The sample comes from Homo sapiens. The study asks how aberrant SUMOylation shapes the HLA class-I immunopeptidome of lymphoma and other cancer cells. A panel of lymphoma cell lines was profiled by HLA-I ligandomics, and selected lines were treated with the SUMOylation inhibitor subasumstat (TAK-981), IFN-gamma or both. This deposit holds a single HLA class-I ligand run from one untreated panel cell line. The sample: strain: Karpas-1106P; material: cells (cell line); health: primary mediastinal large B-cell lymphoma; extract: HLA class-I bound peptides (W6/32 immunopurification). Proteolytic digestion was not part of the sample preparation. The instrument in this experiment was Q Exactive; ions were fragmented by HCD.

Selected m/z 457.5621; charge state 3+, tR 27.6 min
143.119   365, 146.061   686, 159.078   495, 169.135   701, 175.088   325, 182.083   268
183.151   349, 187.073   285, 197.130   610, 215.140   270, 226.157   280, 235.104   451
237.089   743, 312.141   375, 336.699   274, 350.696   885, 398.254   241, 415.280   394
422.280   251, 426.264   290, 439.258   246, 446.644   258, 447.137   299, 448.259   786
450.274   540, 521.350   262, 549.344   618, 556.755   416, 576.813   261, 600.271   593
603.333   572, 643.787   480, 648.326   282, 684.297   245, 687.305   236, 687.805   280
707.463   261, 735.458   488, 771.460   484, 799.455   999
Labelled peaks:
b12^2: 648.326
b6: 684.297
Likeliest peptide: PRDAEDAVRGLDG (prob. 0.60)
Measured neutral mass: 1369.664 Da